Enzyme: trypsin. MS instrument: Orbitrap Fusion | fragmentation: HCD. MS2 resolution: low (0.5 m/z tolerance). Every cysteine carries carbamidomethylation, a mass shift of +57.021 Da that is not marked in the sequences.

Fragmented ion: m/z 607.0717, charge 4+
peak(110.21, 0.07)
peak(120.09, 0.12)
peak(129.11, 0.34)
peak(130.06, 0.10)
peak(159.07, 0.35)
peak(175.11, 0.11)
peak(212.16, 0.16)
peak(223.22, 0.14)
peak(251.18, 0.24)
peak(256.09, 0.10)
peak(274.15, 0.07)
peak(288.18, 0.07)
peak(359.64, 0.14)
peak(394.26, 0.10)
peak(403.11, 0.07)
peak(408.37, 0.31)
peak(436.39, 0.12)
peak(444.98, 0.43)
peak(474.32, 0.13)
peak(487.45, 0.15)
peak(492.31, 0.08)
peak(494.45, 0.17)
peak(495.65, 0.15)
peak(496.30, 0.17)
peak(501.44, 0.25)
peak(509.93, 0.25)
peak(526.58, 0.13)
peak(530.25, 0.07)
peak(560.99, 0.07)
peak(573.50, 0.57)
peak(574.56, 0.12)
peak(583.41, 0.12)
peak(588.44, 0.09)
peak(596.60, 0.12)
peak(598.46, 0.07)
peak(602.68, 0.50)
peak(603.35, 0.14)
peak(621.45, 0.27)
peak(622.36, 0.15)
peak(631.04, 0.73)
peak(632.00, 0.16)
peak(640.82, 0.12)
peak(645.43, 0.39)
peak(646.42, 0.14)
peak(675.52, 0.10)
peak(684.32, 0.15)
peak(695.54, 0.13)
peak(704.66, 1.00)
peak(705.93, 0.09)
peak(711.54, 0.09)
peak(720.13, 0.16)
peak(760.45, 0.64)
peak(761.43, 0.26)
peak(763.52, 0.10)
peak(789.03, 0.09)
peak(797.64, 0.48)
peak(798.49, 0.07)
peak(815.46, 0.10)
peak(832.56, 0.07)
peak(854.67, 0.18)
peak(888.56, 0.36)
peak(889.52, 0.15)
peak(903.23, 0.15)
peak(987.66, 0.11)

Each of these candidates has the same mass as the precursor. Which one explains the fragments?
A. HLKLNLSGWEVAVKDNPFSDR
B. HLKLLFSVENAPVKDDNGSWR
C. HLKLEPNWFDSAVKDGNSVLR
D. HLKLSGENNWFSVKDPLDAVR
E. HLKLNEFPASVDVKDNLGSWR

HLKLEPNWFDSAVKDGNSVLR, option C.

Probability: 0.99
Interpreted peaks: 120.09 [imm F]; 159.07 [imm W]; 175.11 [y1]; 223.22 [a2]; 251.18 [b2]; 288.18 [y2]; 444.98 [y8++]; 474.32 [y4]; 492.31 [b4]; 494.45 [y9++]; 509.93 [b8++]; 530.25 [y10++]; 573.50 [y11++]; 583.41 [b9++]; 588.44 [y5]; 621.45 [b5]; 631.04 [y12++]; 640.82 [b10++]; 645.43 [y6]; 646.42 [y6 M+1]; 675.52 [b11-H2O++]; 684.32 [b11++]; 695.54 [y13-H2O++]; 704.66 [y13++]; 720.13 [b12++]; 760.45 [y7]; 761.43 [y7 M+1]; 797.64 [y14++]; 815.46 [b7-NH3]; 832.56 [b7]; 854.67 [y15++]; 888.56 [y8]; 889.52 [y8 M+1]; 903.23 [y16++]; 987.66 [y9]